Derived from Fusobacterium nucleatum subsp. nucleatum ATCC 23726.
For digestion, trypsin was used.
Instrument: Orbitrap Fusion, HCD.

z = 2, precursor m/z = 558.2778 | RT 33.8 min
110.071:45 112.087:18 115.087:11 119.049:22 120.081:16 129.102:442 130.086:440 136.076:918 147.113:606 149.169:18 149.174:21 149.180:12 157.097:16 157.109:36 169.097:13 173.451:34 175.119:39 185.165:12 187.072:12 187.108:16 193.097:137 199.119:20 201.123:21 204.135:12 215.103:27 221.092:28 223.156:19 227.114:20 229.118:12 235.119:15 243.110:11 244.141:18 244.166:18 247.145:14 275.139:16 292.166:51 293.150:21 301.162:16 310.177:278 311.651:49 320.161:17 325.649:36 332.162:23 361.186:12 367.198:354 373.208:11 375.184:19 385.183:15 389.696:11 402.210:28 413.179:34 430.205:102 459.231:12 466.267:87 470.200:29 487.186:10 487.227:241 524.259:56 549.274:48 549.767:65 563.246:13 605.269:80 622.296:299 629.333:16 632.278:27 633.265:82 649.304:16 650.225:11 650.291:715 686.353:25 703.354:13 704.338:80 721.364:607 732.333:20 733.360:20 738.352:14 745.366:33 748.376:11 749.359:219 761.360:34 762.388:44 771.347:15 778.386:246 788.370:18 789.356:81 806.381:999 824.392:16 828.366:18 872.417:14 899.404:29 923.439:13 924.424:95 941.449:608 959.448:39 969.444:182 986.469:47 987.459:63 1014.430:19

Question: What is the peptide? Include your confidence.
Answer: RSGEGYVGYK, very strong, 99%

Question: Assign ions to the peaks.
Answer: 112.087 [immonium R-NH3] | 129.102 [y1-H2O] | 130.086 [y1-NH3] | 136.076 [immonium Y] | 147.113 [y1] | 157.097 [VG internal] | 187.072 [GE internal] | 193.097 [GY-CO internal] | 221.092 [GY internal] | 227.114 [b2-NH3] | 244.141 [b2] | 292.166 [y2-H2O] | 293.150 [y2-NH3] | 301.162 [b3] | 310.177 [y2] | 320.161 [GYV internal] | 325.649 [b6++] | 367.198 [y3] | 375.184 [b7++] | 402.210 [a4] | 413.179 [b4-NH3] | 430.205 [b4] | 459.231 [a5] | 466.267 [y4] | 470.200 [b5-NH3] | 487.227 [b5] | 549.274 [prec-H2O++] | 549.767 [prec-NH3++] | 622.296 [a6] | 629.333 [y5] | 632.278 [b6-H2O] | 633.265 [b6-NH3] | 650.291 [b6] | 686.353 [y6] | 721.364 [a7] | 732.333 [b7-NH3] | 749.359 [b7] | 778.386 [a8] | 788.370 [b8-H2O] | 789.356 [b8-NH3] | 806.381 [b8] | 872.417 [y8] | 941.449 [a9] | 959.448 [y9] | 969.444 [b9]

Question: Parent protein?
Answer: Fusobacterium outer membrane protein family (HMPREF0397_1154, D5RD69), residues 298 to 307.

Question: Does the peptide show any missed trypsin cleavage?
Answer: Cleavage was missed after R1, for a total of 1.

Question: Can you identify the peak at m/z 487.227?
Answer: The peak at m/z 487.227 belongs to b5, i.e. the first 5 residues (RSGEG), charge 1+.